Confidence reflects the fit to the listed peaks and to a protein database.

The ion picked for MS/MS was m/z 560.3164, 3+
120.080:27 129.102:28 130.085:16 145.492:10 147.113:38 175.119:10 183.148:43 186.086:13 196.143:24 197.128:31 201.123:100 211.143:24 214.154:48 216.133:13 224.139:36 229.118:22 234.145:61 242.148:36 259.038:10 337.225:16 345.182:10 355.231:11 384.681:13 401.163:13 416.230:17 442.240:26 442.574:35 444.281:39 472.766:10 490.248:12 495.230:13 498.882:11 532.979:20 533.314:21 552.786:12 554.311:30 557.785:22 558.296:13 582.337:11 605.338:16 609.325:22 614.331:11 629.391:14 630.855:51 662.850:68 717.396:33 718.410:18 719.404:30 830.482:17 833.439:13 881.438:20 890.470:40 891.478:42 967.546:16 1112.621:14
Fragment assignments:
147.11 y1 +K
234.15 y2 +S
444.28 y4 +PI
717.40 y6 +C[+57.0215]L
830.48 y7 +I
967.55 y8 +H
557.79 y9^2+ +M[+15.9949]
614.33 y10^2+ +I
662.85 y11^2+ +P
442.24 y11^3+
719.40 y12^2+ +I
242.15 b2 +QL
355.23 b3 +I
129.10 y1-H2O
130.09 y1-NH3
216.13 y2-H2O
582.34 y10-CH4SO^2+
605.34 y10-H2O^2+
630.86 y11-CH4SO^2+
224.14 b2-H2O
337.23 b3-H2O
416.23 b7-H2O^2+
472.77 b8-H2O^2+
552.79 b9-H2O^2+
609.33 b10-H2O^2+
214.15 a2
554.31 precursor-H2O^3+
183.15 int. IP-CO
201.12 int. IS
211.14 int. IP
442.57 y11^3+ 13C
Best candidate: QLIPIM[+15.9949]HIC[+57.0215]LPISK [confident, 99%]
Mods: oxidation on M6 and carbamidomethylation on C9 | Elemental formula: C76H131N19O19S2 | Monoisotopic mass: 1677.9310 Da | Matched intensity: 68% | Protein: CAP-G condensin subunit (capg-2, Q20818) | Residues: 364-377 | Precursor neutral mass: 1677.927 Da | Residues the ladder does not order: Q1-L2, C9-L10, P11-I12

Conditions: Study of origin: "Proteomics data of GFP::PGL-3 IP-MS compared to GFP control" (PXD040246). Organism: Caenorhabditis elegans. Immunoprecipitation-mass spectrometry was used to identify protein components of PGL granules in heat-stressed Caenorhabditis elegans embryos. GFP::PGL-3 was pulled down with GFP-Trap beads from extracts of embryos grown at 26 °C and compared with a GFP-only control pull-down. Sample conditions: material: embryos; treatment: heat stress (26 °C); extract: GFP-Trap immunoprecipitation. Digestion protease: trypsin. Peptides were fragmented with HCD and the spectra were recorded on Orbitrap Exploris 480.